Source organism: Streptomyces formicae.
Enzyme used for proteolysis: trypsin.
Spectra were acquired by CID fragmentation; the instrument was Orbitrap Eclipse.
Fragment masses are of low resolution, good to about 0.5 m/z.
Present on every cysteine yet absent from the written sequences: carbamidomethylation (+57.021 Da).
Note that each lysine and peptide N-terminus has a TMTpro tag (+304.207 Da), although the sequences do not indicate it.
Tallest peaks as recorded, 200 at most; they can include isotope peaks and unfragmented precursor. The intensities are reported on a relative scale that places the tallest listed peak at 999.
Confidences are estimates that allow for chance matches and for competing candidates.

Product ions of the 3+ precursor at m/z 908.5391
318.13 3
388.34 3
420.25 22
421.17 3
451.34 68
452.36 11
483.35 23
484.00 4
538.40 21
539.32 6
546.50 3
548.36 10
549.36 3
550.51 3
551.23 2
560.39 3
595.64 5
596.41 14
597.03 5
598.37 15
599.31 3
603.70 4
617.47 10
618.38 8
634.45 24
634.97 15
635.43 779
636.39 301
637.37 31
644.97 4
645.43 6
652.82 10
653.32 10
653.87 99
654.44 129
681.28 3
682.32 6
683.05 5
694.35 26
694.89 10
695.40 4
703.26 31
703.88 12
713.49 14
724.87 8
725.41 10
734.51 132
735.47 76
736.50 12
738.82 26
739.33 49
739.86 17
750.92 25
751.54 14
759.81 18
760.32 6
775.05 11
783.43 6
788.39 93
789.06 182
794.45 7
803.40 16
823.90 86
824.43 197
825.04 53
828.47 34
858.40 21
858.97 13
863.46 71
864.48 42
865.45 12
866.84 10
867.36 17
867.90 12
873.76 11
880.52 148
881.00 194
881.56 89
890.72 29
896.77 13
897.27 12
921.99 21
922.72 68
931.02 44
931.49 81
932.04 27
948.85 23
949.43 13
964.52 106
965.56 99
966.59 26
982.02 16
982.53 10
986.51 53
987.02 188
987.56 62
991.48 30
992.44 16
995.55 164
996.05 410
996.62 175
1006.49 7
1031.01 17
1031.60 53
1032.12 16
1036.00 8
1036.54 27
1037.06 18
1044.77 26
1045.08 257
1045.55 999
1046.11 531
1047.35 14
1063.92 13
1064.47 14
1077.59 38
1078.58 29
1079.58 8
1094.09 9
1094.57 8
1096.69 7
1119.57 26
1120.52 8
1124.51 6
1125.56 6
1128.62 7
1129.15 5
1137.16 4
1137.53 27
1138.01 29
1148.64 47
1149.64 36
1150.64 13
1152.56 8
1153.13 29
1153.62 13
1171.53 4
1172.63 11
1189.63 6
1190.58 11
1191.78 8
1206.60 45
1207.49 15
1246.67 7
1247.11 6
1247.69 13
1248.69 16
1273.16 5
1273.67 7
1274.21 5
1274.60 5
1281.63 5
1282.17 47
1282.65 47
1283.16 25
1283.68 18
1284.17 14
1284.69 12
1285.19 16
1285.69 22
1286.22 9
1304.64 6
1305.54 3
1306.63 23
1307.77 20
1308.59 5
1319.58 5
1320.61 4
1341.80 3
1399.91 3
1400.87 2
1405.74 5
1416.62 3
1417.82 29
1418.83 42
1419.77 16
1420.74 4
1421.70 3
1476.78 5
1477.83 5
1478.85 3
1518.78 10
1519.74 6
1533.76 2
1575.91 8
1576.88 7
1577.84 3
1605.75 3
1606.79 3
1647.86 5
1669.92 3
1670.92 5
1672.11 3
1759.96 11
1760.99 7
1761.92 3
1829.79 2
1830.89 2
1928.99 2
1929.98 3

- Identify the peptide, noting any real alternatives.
  DLKPEDGLVALTEVPSK
Confidence in the match: very strong, 99%

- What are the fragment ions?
  451.34 (y1); 538.40 (y2); 635.43 (y3); 734.51 (y4); 863.46 (y5); 964.52 (y6); 1077.59 (y7); 1148.64 (y8); 1417.82 (y11); 1153.13 (y16++); 420.25 (b1); 1306.63 (b6); 653.87 (b6++); 788.39 (b9++); 824.43 (b10++); 881.00 (b11++); 931.49 (b12++); 996.05 (b13++); 1045.55 (b14++); 921.99 (b12-H2O++); 986.51 (b13-H2O++); 421.17 (b1 M+1); 452.36 (y1 M+1); 539.32 (y2 M+1); 636.39 (y3 M+1); 735.47 (y4 M+1); 864.48 (y5 M+1); 1078.58 (y7 M+1); 1149.64 (y8 M+1); 1307.77 (b6 M+1)

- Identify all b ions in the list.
  b1, b6, b9, b10, b11, b12, b13 and b14.